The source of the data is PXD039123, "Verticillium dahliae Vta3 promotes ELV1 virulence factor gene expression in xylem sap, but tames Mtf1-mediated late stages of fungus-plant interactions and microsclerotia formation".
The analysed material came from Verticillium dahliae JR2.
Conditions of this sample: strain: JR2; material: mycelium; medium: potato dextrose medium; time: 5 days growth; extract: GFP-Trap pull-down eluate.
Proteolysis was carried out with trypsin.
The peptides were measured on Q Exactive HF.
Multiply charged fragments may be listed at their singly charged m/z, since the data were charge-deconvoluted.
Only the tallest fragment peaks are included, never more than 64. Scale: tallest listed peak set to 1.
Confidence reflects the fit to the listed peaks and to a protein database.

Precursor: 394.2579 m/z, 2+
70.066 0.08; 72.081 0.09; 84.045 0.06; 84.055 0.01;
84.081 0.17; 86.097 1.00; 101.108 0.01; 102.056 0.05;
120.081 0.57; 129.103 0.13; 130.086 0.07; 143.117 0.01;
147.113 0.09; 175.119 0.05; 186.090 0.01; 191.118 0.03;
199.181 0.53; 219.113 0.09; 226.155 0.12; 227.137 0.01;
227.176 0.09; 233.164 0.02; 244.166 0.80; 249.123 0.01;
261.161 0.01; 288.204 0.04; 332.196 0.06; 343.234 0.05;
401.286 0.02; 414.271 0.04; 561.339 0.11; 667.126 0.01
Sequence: LLFAVPK (99%)
Elemental formula: C40H66N8O8; Precursor error: +1.1 ppm; Intensity explained: 94%; Bonds covered: 5 of 6; Residues whose order the peaks leave open: none
Fragment annotation:
70.066  immonium P
72.081  immonium V
84.081  immonium K-NH3
86.097  immonium L/I
101.108  immonium K
120.081  immonium F
129.103  y1-H2O
130.086  y1-NH3
147.113  y1
191.118  FA-CO internal
199.181  a2
219.113  FA internal
226.155  y2-H2O
227.137  y2-NH3
227.176  b2
233.164  LF-CO internal
244.166  y2
261.161  LF internal
332.196  LFA internal
343.234  y3
414.271  y4
561.339  y5